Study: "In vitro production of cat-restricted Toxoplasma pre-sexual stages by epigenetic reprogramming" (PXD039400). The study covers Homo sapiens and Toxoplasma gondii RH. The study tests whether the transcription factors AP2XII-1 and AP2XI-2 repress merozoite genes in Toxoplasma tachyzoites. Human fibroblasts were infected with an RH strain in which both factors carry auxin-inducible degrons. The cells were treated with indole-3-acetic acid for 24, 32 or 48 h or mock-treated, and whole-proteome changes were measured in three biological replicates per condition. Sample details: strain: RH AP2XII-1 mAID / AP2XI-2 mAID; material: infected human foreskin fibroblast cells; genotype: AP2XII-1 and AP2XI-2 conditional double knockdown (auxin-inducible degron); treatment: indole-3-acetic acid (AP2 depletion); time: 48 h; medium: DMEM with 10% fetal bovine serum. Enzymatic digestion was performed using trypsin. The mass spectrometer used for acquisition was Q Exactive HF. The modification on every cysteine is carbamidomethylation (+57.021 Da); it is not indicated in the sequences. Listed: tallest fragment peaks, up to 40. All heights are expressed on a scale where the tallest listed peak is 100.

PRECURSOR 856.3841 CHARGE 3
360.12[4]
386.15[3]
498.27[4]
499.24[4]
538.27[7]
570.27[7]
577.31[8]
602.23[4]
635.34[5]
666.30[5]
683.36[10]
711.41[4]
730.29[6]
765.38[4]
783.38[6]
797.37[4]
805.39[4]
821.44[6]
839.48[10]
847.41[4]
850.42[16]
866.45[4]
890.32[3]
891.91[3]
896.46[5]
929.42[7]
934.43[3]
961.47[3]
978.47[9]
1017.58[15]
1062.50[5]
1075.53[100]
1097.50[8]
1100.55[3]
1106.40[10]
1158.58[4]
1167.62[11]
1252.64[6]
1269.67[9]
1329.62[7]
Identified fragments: 577.31 y5, 850.42 y7, 978.47 y8, 1075.53 y9, 538.27 y9 2+, 602.23 b5, 730.29 b6, 890.32 b7, 1106.40 b9, 386.15 internal PQC, 499.24 internal LPQC, 570.27 internal PQCIA, 683.36 internal PQCIAL
Best match: YM[Oxidation]AGYQCTDATTLPQCIALMDK (prob. 0.90)
Mods: oxidation on M2
Molecular formula: C108H171N27O37S4
Calculated mass: 2566.1212 Da
Mass error: +3.6 ppm
Intensity explained: 55%
Bonds covered: 8 of 21
Precursor neutral mass: 2566.130 Da
Residues the ladder does not order: Y1-Y5, T8-D9, A10-L13, C16-I17, A18-K22